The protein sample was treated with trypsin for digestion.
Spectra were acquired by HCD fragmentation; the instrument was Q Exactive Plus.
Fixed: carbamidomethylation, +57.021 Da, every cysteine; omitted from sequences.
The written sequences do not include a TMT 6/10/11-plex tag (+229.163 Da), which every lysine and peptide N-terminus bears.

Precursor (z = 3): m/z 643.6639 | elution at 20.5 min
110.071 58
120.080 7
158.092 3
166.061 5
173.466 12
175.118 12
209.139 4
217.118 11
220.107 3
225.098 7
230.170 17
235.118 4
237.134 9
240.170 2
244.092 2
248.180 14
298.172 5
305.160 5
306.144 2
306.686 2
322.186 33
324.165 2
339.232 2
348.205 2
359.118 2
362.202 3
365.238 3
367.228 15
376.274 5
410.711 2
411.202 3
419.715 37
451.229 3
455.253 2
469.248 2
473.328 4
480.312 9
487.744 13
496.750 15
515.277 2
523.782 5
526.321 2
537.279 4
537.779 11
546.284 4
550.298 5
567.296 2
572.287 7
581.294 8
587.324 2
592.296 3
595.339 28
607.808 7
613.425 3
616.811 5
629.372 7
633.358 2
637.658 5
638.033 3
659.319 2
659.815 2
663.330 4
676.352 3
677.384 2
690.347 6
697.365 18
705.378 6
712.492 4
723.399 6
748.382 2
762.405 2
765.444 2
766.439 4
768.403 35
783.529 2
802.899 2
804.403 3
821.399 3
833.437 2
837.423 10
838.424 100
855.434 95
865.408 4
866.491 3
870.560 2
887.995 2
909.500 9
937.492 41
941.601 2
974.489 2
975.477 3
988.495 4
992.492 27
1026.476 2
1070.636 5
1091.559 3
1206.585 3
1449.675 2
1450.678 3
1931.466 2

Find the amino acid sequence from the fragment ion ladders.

Precursor m/z 643.6639, charge 3+, neutral mass 1927.970 Da.

y-ion series, C-terminus onward, starting at 19.018 (water plus a proton):
y1 175.118: +156.100 = R
y2 322.186: +147.068 = F
y3 451.229: +129.043 = E
y4 550.298: +99.069 = V
y5 697.365: +147.067 = F
y6 768.403: +71.038 = A
y7 855.434: +87.031 = S
y8 992.492: +137.058 = H
y9 1091.559: +99.067 = V
y10 1206.585: +115.026 = D
y12 1449.675: +243.090 = tentatively D + Q, or E + N, or G + W, order unknown
Interval from the last y ion to the full peptide (MH+): 479.30 = tentatively H + L/I, after taking off the terminal +229.16, order unknown

Starting from a proton (1.007), the b series reads from the N-terminus:
b1 367.228: +366.221 = H with the terminal +229.16
b2 480.312: +113.084 = L/I
b3 595.339: +115.027 = D
b4 723.399: +128.060 = Q
b5 838.424: +115.025 = D
b6 937.492: +99.068 = V

For the matched peptide, HIDQDVHSAFVEFR, the calculated mass is 1927.974 Da. Note that the steps do not separate L from I.

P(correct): 99%
Labelled peaks: 838.424 [b(5)], 855.434 [y(7)], 110.071 [imm(H)], 937.492 [b(6)], 419.715 [b(5)^2+], 768.403 [y(6)], 322.186 [y(2)], 595.339 [b(3)], 992.492 [y(8)], 697.365 [y(5)], 230.170 [cleaved tag], 496.750 [y(8)^2+], 367.228 [b(1)], 487.744 [y(8)-18^2+], 175.118 [y(1)], 537.779 [b(7)^2+], 837.423 [y(7)-18], 237.134 [internal-VH], 480.312 [b(2)], 909.500 [a(6)], 581.294 [b(8)^2+], 572.287 [b(8)-18^2+], 607.808 [b(9)-18^2+], 120.080 [imm(F)], 225.098 [internal-HS], 690.347 [b(10)^2+], 723.399 [b(4)], 637.658 [precursor-18^3+], 305.160 [y(2)-17], 550.298 [y(4)], 298.172 [b(3)^2+], 616.811 [b(9)^2+], 546.284 [y(9)^2+], 209.139 [internal-VH-28], 537.279 [y(9)-18^2+], 1091.559 [y(9)], 362.202 [b(4)^2+], 451.229 [y(3)], 804.403 [b(12)^2+], 1206.585 [y(10)], 821.399 [b(5)-17], 158.092 [y(1)-17], 1450.678 [y(12) isotope], 411.202 [b(5)-17^2+], 410.711 [b(5)-18^2+], 359.118 [internal-DQD], 974.489 [y(8)-18], 306.144 [internal-SAF], 244.092 [internal-DQ], 469.248 [b(6)^2+], 324.165 [internal-VHS], 1449.675 [y(12)], 659.815 [y(11)-17^2+ isotope], 659.319 [y(11)-17^2+], 339.232 [a(1)]